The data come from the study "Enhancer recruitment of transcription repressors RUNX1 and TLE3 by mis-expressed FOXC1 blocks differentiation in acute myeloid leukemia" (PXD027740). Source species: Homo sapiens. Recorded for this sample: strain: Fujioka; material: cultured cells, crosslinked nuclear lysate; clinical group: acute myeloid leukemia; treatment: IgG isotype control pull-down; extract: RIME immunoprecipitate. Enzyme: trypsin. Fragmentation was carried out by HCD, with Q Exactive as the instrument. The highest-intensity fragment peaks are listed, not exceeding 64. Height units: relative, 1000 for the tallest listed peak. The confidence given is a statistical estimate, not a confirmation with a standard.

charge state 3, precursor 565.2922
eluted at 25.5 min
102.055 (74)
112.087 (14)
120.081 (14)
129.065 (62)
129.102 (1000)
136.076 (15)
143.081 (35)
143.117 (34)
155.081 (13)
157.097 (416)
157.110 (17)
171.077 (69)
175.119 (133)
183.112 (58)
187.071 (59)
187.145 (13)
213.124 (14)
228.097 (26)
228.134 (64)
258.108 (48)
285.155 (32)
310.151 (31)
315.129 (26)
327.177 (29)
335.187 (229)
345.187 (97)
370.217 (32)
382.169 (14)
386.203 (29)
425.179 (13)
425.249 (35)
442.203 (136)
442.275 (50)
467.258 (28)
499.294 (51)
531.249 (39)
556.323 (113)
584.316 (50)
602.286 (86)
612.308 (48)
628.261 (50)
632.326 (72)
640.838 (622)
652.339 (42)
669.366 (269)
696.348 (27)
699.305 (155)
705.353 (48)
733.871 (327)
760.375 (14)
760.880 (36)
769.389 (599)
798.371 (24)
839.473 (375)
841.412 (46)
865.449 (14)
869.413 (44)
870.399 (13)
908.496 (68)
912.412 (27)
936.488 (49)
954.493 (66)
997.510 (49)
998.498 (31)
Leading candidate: AGVGEGGGGGGRLGH(+15.99)GRAR
How sure: very low, 35%
Precursor neutral mass: 1692.855 Da
Peaks accounted for: Imm-E 102.055, Imm-R-NH3 112.087, b2+ 129.065, y1-H2O+ 157.110, y1+ 175.119, b3+ 228.134, b4+ 285.155, y6++ 335.187, y14-NH3++ 632.326, y14++ 640.838, y15-H2O++ 696.348, b10+ 699.305, y15++ 705.353, y16++ 733.871, b18++ 760.375, b12+ 912.412